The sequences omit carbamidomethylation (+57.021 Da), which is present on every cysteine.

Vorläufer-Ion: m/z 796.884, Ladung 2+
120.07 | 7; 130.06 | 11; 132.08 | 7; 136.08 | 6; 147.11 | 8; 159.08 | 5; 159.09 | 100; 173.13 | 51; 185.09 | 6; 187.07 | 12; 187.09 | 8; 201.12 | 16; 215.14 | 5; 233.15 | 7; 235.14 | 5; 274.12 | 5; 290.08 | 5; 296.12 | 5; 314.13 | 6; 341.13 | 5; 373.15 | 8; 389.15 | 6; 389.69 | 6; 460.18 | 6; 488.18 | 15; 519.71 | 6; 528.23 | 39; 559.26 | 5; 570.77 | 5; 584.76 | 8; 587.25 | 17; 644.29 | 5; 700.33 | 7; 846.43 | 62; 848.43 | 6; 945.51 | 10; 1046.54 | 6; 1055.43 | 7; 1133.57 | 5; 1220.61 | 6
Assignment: GEWSSTVPTCEVIK
Estimated confidence: almost certain, 99%
Mods: only the fixed ones
Molecular formula: C69H109N17O24S
Monoisotopic mass: 1591.7552 Da
Matched intensity: 68%
Cleavages seen: 7 of 13
Source protein: Complement factor H (LOC106595673, A0ABM3CBC1)
Location: 195-208
Organism: Salmo salar
Precursor neutral mass: 1591.753 Da
Fragment annotation:
m/z 147.11: y1
m/z 846.43: y7
m/z 945.51: y8
m/z 1046.54: y9
m/z 1133.57: y10
m/z 1220.61: y11
m/z 187.07: b2
m/z 373.15: b3
m/z 460.18: b4
m/z 159.08: a2
m/z 173.13: internal TV-CO
m/z 201.12: internal TV
m/z 274.12: internal WS
m/z 290.08: internal CE
m/z 389.15: internal CEV
m/z 488.18: internal PTCE
m/z 587.25: internal PTCEV
m/z 700.33: internal PTCEVI
m/z 159.09: immonium W

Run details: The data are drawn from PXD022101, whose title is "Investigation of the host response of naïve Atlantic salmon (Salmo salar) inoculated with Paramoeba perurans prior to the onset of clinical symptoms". The sample under study is from Salmo salar. Sample conditions: material: blood serum. Digestion was done with trypsin. The instrument was Q Exactive, and the fragmentation method was HCD.